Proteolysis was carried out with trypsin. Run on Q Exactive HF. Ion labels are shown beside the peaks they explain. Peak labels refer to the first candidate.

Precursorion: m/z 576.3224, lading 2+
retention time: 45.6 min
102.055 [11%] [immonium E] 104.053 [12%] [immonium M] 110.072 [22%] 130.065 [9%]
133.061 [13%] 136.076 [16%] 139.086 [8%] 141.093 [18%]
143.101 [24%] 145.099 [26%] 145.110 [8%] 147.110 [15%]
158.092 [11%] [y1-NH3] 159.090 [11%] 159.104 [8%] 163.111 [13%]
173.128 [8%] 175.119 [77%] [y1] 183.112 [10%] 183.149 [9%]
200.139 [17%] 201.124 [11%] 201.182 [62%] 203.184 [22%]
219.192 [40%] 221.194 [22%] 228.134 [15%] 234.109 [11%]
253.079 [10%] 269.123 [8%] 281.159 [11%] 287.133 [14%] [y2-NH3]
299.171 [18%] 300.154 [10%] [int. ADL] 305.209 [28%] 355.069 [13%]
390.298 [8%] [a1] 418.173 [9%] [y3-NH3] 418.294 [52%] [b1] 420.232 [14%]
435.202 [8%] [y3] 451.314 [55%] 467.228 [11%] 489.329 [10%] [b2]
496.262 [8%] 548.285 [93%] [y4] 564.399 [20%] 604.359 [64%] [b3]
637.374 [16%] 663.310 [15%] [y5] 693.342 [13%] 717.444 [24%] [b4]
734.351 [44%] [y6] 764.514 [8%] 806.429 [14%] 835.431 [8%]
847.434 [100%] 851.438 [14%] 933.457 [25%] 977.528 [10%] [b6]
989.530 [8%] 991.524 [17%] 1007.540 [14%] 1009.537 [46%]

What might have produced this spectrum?
(itraq8)-LADLMER
Conf.: 90%

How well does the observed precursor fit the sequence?
Error -1.8 ppm vs. calculated m/z 576.3234.

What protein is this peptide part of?
Aldehyde dehydrogenase domain-containing protein (C7M84_011281, A0A423T1K3), residues 114 to 120.

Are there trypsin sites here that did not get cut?
None were missed.

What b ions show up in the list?
b1, b2, b3, b4 and b6.